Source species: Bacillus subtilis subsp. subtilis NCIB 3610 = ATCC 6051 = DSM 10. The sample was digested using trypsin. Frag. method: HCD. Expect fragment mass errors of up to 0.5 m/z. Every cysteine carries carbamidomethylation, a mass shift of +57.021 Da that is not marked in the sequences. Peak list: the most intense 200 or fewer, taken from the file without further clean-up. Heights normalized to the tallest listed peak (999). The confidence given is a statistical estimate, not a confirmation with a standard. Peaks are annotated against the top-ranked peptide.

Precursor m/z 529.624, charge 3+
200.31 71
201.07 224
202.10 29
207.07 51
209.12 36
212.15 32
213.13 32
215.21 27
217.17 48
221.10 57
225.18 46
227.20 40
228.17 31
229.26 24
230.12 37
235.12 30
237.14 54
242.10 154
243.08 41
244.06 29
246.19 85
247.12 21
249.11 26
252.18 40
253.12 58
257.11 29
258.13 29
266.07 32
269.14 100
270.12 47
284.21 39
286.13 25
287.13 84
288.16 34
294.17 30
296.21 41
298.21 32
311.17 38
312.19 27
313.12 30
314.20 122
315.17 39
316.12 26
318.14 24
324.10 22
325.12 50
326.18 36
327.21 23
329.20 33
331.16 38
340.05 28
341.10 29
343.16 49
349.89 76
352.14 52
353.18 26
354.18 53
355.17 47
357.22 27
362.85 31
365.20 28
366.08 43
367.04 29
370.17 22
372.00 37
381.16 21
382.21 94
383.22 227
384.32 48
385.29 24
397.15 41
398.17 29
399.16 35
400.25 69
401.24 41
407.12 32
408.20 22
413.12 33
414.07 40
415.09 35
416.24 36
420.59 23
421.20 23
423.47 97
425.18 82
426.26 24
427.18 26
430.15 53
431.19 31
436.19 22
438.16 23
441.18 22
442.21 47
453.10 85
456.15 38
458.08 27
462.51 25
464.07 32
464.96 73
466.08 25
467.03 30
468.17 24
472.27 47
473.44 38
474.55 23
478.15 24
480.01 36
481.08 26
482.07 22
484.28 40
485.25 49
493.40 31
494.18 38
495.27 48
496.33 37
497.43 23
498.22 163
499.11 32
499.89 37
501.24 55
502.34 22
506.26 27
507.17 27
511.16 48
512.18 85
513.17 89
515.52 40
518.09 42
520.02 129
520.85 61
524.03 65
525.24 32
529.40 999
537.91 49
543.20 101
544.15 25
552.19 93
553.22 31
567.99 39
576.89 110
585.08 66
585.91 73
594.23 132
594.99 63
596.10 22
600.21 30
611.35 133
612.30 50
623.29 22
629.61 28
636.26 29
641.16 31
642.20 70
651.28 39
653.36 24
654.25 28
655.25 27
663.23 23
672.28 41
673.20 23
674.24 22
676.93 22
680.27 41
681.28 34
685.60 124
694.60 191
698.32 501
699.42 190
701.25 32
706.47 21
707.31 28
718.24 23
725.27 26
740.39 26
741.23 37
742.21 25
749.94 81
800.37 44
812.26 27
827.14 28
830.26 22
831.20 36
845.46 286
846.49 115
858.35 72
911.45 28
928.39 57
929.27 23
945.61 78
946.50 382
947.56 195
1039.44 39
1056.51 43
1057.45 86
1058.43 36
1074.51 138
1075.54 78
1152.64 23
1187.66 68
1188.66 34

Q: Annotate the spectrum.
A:
y2	246.19
y3	383.22
y4	498.22
y5	611.35
y6	698.32
y7	845.46
y7^2	423.47
y8	946.50
y9	1074.51
y9^2	537.91
y10	1187.66
y12^2	694.60
b3	287.13
b4	400.25
b3-H2O	269.14
b4-H2O	382.21
b5-H2O	495.27
a5	485.25
y3 13C	384.32
y4 13C	499.11
y5 13C	612.30
y6 13C	699.42
y7 13C	846.49
y8 13C	947.56
y9 13C	1075.54
y10 13C	1188.66

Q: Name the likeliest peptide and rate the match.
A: AQSLLQTFSLDHVK
How sure: very high